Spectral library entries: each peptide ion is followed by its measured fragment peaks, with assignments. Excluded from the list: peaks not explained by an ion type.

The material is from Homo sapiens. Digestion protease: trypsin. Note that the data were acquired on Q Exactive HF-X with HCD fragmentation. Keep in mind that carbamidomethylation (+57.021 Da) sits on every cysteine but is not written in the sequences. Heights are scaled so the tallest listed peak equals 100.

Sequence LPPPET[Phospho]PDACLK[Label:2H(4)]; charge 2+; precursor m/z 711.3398
211.145|61.52 "b2+"
264.223|10.21 "y2+"
308.197|7.86 "b3+"
324.156|5.37 "int(PPE)"
421.210|5.99 "int(PPPE)"
424.254|8.06 "y3+"
495.288|24.58 "y4+"
505.171|11.92 "int(PPET[Phospho])"
508.757|8.03 "y9-H3PO4++"
557.287|40.38 "y10-H3PO4++"
605.813|36.28 "y11-H3PO4++"
606.270|73.44 "y10++"
617.330|9.75 "b6-H3PO4+"
654.797|52.29 "y11++"
662.349|13.10 "precursor-H3PO4++"
707.370|77.10 "y6+"
717.249|13.34 "int(PPET[Phospho]PD)"
790.414|15.95 "y7-H3PO4+"
919.461|9.45 "y8-H3PO4+"
1016.507|25.27 "y9-H3PO4+"
1113.558|100.00 "y10-H3PO4+"
1193.520|13.11 "y10-H2O+"
1211.536|65.67 "y10+"
Chance of being right: 99%

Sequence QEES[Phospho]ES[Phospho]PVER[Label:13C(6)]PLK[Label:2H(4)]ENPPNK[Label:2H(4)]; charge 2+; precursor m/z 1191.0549
362.233|13.24 "y3+"
441.276|34.21 "y4-H2O+"
459.287|100.00 "y4+"
573.331|23.24 "y5+"
684.365|9.61 "y6-H2O+"
702.373|7.68 "y6+"
757.460|13.69 "y13-H2O++"
766.462|38.18 "y13++"
800.971|17.14 "y14-H3PO4++"
865.501|12.31 "y15-H3PO4++"
948.994|8.18 "y16-H3PO4++"
1142.066|39.66 "precursor-H3PO4++"
1182.547|54.66 "precursor-NH3++"
1206.756|23.06 "y10+"
1335.805|12.78 "y11+"
1531.918|28.33 "y13+"
1905.801|13.76 "b15-NH3+"
Chance of being right: 99%

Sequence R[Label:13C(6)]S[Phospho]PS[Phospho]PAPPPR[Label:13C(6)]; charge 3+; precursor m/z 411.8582
236.653|23.25 "y4++"
248.605|11.35 "b4-H3PO4++"
278.194|10.97 "y2+"
297.131|13.44 "b5-H3PO4++"
330.126|6.98 "b2+"
358.219|6.54 "y3-NH3+"
375.247|26.39 "y3+"
455.273|4.49 "y4-NH3+"
472.298|100.00 "y4+"
496.202|78.96 "b4-H3PO4+"
593.251|7.26 "b5-H3PO4+"
664.292|5.12 "b6-H3PO4+"
Chance of being right: 99%